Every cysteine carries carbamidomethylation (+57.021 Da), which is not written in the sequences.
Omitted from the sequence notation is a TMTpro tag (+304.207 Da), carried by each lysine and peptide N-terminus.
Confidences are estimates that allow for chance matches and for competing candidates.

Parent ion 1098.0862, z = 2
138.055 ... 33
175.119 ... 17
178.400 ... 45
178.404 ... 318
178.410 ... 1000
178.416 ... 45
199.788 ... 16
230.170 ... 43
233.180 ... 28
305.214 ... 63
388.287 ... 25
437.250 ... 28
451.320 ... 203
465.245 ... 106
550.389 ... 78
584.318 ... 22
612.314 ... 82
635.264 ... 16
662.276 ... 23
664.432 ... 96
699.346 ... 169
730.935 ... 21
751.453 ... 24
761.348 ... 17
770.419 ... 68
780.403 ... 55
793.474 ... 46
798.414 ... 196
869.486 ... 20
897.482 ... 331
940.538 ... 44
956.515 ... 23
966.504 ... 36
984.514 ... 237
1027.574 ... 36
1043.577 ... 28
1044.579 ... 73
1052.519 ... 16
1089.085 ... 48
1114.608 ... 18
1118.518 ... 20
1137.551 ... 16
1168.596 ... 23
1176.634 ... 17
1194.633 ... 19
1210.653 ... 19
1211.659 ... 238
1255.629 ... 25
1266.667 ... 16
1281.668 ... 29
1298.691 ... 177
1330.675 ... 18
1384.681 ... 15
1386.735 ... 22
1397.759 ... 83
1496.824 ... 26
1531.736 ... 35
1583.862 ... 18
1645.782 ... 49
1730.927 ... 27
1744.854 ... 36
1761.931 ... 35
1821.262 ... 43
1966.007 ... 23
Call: CFSVVSPSSFENVK
Reliability: firm, 99%
Mods: only the fixed ones
Chemical formula: C86[13C]14H157N19[15N]4O29S
Monoisotopic mass: 2194.1589 Da
Matched intensity: 59%
Protein: Cell division control protein 42 homolog (CDC42, P60953)
Protein positions: 81-94
Taxon: Homo sapiens
Measured neutral mass: 2194.158 Da
Termini: one end was not made by the enzyme
Residues whose order the peaks leave open: none
Annotated peaks: 897.482 = b5, 1211.659 = y8, 984.514 = b6, 451.320 = y1, 798.414 = b4, 1298.691 = y9, 699.346 = b3, 465.245 = b1, 664.432 = y3, 1397.759 = y10, 612.314 = b2, 550.389 = y2, 770.419 = a4, 305.214 = cleaved tag, 780.403 = b4-H2O, 1645.782 = b12, 1089.085 = prec-H2O++, 793.474 = y4, 940.538 = y5, 1027.574 = y6, 1744.854 = b13, 966.504 = b6-H2O, 1531.736 = b11, 1281.668 = y9-NH3, 437.250 = a1, 1730.927 = y13, 1496.824 = y11, 1255.629 = b9, 956.515 = a6, 662.276 = internal PSSFEN, 1168.596 = b8, 584.318 = a2, 869.486 = a5, 1194.633 = y8-NH3, 1583.862 = y12, 1114.608 = y7, 1384.681 = b10-H2O

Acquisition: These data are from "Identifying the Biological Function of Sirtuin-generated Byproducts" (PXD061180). The analysed material came from Homo sapiens. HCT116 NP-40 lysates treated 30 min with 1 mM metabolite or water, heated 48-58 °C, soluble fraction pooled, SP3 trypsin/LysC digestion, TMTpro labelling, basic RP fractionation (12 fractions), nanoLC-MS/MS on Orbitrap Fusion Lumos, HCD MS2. The sample: strain: HCT116; material: cell lysate; extract: soluble fraction after 48-58 °C heat gradient; multiplexed treatments: water control, O-acetyl-ADP-ribose, ADP-ribose, nicotinamide, NAD, AMP (1 mM each). Proteins were cut into peptides with trypsin. Data were collected with HCD fragmentation on Orbitrap Fusion Lumos.